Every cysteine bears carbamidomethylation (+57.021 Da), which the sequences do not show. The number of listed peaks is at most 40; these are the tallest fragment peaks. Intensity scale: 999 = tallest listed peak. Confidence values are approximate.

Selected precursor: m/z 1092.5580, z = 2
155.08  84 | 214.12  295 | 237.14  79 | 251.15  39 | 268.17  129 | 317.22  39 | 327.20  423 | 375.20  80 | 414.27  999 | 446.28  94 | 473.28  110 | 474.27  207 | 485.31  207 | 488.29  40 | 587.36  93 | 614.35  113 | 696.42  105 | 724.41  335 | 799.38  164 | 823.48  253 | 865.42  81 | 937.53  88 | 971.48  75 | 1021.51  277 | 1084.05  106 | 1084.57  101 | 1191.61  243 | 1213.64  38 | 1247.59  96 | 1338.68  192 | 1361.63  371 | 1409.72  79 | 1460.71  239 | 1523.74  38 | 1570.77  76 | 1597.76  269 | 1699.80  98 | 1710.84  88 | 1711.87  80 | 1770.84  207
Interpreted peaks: y3 +GLK 317.22; y4 +P 414.27; y5 +A 485.31; y6 +E 614.35; y9 +NQD 971.48; y11 +FE 1247.59; y12 +N 1361.63; y13 +V 1460.71; y14 +H 1597.76; y14++ 799.38; y15 +I 1710.84; b2 +VN 214.12; b3 +L 327.20; b4 +F 474.27; b5 +I 587.36; b6 +H 724.41; b7 +V 823.48; b8 +N 937.53; b10 +FE 1213.64; b13 +NQD 1570.77; b14 +E 1699.80; b15 +A 1770.84; a4 446.28; a6 696.42; precursor-NH3++ 1084.05; int(PG) 155.08; int(HV) 237.14; int(IH) 251.15; int(PGL) 268.17; int(NLF) 375.20; int(NLFI) 488.29
Proposed peptides:
1. VNLFIHVNFENQDEAPGLK [99%]
Chemical formula: C99H150N26O30 | Calculated monoisotopic mass: 2183.1011 Da | Error: +0.2 ppm | Intensity explained: 82% | Source protein: Large ribosomal subunit protein bL25 (rplY, A1B9E9) | Position in protein: 105-123 | Neutral mass: 2183.101 Da

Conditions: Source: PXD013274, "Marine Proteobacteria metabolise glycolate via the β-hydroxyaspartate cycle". Sample source (organism): Paracoccus denitrificans PD1222. Recorded for this sample: strain: PD1222; material: cells; time: mid-exponential phase; extract: SDS lysate, tryptic peptides (SP3). The proteins underwent trypsin digestion. The mass spectrometer used for acquisition was Q Exactive.